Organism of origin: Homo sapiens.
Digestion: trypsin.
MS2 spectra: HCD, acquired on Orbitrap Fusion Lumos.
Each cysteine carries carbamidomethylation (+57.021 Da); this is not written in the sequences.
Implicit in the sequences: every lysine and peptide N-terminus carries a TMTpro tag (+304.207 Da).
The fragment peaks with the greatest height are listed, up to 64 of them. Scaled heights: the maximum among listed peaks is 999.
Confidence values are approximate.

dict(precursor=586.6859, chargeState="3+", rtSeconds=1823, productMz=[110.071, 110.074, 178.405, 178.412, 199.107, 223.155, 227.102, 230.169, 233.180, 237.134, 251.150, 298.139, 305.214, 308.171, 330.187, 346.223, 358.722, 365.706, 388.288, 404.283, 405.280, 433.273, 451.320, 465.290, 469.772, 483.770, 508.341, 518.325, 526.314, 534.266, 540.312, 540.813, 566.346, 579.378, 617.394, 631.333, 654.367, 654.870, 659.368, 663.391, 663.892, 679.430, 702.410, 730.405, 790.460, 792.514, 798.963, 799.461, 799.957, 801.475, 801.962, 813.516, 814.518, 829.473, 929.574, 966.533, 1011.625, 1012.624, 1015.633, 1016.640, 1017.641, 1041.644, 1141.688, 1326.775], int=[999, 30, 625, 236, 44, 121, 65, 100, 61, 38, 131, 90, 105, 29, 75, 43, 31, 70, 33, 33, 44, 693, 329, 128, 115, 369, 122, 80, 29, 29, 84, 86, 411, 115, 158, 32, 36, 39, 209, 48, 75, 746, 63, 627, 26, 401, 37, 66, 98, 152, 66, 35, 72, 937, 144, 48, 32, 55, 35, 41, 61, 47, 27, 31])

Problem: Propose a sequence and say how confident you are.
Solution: QPEAVHLLDK
Assignment confidence: 99%

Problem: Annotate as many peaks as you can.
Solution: 110.071: H immonium, 199.107: int PE-CO, 223.155: int HL-CO, 227.102: int PE, 237.134: int VH, 251.150: int HL, 298.139: int PEA, 305.214: whole tag, 308.171: int AVH, 405.280: a1, 433.273: b1, 451.320: y1, 465.290: y5 2+, 483.770: b6 2+, 534.266: int PEAVH, 540.312: b7 2+, 540.813: b7 2+ M+1, 566.346: y2, 654.367: b9 2+, 654.870: b9 2+ M+1, 659.368: b3, 663.391: y9 2+, 663.892: y9 2+ M+1, 679.430: y3, 702.410: a4, 730.405: b4, 792.514: y4, 801.475: a5, 829.473: b5, 929.574: y5, 966.533: b6, 1011.625: y6-NH3

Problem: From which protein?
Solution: Nuclear pore complex protein Nup205 (NUP205, Q92621), residues 32 to 41.